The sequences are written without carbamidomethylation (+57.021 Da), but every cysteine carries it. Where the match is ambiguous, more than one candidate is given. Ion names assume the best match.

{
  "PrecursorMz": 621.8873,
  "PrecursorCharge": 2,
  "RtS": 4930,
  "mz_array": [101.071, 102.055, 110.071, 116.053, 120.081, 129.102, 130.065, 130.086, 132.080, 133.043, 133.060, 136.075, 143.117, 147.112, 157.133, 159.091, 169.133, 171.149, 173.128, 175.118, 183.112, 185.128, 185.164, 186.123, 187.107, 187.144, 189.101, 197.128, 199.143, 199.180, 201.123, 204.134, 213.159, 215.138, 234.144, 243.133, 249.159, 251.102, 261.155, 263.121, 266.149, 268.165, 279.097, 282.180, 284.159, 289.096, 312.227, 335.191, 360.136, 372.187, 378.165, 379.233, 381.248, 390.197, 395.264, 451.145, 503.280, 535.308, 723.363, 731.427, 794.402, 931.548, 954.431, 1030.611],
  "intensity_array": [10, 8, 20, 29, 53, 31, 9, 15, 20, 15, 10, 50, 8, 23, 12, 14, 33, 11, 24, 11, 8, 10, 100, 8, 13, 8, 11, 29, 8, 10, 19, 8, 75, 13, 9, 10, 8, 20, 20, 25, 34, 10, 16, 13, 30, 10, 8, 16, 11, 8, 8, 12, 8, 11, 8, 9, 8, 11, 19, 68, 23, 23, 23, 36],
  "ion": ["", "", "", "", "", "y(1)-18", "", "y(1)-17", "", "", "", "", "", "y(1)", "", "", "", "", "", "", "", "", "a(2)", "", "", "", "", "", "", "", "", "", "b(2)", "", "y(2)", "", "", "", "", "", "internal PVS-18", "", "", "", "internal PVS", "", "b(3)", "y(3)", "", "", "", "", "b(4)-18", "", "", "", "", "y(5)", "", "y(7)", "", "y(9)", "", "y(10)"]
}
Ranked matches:
1) IVVSLPVSITSK, probability 99%
Formula: C57H103N13O17; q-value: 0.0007; Taxon: Brugia malayi; Precursor neutral mass: 1241.760 Da; Stretches of unproven order: I1-V2, S4-L5, P6-V7, S8-I9

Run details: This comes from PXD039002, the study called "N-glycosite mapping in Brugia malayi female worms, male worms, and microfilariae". Sample source (organism): Brugia malayi. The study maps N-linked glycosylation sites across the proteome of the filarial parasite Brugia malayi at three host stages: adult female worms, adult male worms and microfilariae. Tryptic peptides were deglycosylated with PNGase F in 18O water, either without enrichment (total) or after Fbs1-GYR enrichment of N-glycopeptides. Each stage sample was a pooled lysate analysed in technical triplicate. Conditions of this sample: material: microfilariae; time: microfilariae; treatment: PNGase F deglycosylation in 18O water; extract: total tryptic peptides (no enrichment). The proteins underwent trypsin digestion. Tandem mass spectra were obtained on Q Exactive by means of HCD fragmentation.